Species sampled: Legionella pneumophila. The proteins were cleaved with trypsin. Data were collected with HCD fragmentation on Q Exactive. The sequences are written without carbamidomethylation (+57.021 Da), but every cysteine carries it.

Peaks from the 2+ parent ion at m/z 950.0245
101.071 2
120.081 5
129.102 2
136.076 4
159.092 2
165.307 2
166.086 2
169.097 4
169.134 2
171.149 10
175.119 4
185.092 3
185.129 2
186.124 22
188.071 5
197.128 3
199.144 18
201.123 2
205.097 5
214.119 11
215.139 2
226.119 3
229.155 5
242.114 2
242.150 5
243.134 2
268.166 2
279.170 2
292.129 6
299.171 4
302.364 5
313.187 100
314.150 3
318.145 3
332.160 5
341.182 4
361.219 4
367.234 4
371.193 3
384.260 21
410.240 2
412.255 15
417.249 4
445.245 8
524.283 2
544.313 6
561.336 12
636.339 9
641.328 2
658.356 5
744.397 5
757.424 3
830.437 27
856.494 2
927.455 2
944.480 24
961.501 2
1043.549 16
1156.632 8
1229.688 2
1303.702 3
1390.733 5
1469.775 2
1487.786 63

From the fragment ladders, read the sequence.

Precursor neutral mass is 1898.034 Da (m/z 950.0245, charge state 2+).

y series, C-terminal end first, starting from the mass of water plus a proton (19.018):
y1 175.119: +156.101 = R
y3 361.219: +186.100 = a gap, perhaps S + V
y5 561.336: +200.117 = a gap, perhaps L/I + S, or T + V
y ion 830.437: +269.101 = a gap (residues unknown)
y ion 944.480: +114.043 = N
y ion 1043.549: +99.069 = V
y ion 1156.632: +113.083 = L/I
y ion 1303.702: +147.070 = F
y ion 1390.733: +87.031 = S
y ion 1487.786: +97.053 = P
Last y -> MH+ (whole peptide): 411.26 = a gap (residues unknown)

Reading from the N-terminal end, the b series starts at a proton (1.007):
b2 199.144: +198.137 = possibly V + V
b3 313.187: +114.043 = N
b4 412.255: +99.068 = V
b ion 856.494: +444.239 = a gap (residues unknown)

That gives (198.137 Da)NVPSFLVN(269.101 Da)(200.117 Da)(186.100 Da)R; these steps do not settle the rest. Each L may be isoleucine.

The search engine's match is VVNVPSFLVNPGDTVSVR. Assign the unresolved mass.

198.137 = VV (calculated 198.137)
269.101 = PGD (calculated 269.101)
200.117 = TV (calculated 200.116)
186.100 = SV (calculated 186.100)
The peptide's calculated mass is 1898.026 Da.

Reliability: 99%
Annotated peaks:
175.12: y1
361.22: y3
561.34: y5
830.44: y8
944.48: y9
1043.55: y10
1156.63: y11
1303.70: y12
1390.73: y13
1487.79: y14
744.40: y14++
199.14: b2
313.19: b3
412.26: b4
856.49: b8
544.31: y5-NH3
658.36: y6-H2O
927.46: y9-NH3
1469.78: y14-H2O
171.15: a2
384.26: a4
169.13: int(VP-CO)
185.09: int(PS)
186.12: int(VN-CO)
197.13: int(VP)
201.12: int(TV)
214.12: int(VN)
314.15: int(PSF-H2O)
332.16: int(PSF)
410.24: int(VNVP)
445.25: int(PSFL)
120.08: imm. F